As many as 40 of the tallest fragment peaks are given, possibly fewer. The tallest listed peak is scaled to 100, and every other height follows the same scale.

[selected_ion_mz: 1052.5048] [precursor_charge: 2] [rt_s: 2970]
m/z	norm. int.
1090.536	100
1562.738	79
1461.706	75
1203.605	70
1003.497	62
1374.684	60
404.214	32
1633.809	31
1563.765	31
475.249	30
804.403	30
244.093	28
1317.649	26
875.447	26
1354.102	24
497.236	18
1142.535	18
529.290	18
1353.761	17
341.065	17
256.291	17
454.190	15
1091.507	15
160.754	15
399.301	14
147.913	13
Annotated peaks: 244.09 (internal-NE), 404.21 (y4), 454.19 (b5-17), 475.25 (y5), 804.40 (y8), 875.45 (y9), 1003.50 (y11), 1090.54 (y12), 1203.61 (y13), 1317.65 (y14), 1374.68 (y15), 1461.71 (y16), 1562.74 (y17), 1633.81 (y18)
Peptide: GAVNEATSGNLSGAASELAGEAK (near certain, 99%)
Mods: none
Formula: C85H142N26O36
Share of listed intensity explained: 75%
Cleavages seen: 12 of 22
Species: Sordaria macrospora
Neutral mass: 2102.995 Da
Order not shown by the fragments: G1-E5, G13-A14, S16-L18, G20-K23

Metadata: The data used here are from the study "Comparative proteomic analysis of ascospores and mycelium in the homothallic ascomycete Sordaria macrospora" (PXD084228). This one is from Sordaria macrospora. Experimental condition: genotype: wild type; medium: SWG medium. Protease: trypsin. Instrument used: Q Exactive HF. Fragmentation used: HCD.